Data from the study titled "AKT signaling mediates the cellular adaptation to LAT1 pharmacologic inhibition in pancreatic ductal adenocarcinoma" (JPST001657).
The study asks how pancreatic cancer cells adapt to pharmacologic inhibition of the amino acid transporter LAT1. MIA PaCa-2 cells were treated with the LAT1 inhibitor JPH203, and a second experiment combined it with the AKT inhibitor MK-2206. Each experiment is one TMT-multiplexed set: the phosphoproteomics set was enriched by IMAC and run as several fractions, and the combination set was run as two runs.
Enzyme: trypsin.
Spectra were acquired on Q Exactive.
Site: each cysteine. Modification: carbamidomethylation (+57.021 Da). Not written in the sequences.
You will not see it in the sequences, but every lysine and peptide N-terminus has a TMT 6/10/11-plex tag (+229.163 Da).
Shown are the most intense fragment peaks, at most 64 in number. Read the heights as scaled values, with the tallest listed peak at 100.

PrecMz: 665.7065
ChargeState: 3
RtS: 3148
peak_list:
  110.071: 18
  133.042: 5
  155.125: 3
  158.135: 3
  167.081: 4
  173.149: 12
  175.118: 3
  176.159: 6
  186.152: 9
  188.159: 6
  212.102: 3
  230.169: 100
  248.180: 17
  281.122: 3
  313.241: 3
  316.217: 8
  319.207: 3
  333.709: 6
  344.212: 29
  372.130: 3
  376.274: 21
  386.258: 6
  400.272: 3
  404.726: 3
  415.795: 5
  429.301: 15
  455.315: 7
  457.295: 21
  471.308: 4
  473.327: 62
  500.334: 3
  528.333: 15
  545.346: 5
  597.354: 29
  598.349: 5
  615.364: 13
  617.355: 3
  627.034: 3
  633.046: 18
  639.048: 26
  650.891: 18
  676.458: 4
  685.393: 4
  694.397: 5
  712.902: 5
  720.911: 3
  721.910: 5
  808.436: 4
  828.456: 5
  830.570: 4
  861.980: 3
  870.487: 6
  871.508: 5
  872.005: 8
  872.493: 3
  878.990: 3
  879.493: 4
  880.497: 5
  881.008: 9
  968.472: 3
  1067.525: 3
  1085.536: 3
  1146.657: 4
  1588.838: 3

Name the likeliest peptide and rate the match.
NLAS[Phospho]PNCVKPK, probability 99%

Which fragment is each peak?
imm C(cam) = 133.04 | int PN = 212.10 | intact tag = 230.17 | a1 = 316.22 | b1 = 344.21 | int PNC = 372.13 | y1 = 376.27 | y3++ = 415.80 | a2 = 429.30 | y2-H2O = 455.32 | b2 = 457.30 | y2 = 473.33 | a3 = 500.33 | b3 = 528.33 | y5++ = 545.35 | b4-H3PO4 = 597.35 | precursor-H3PO4+++ = 633.05 | y7++ = 650.89 | b9-H3PO4++ = 712.90 | int PNCVK = 828.46 | b7-H3PO4 = 968.47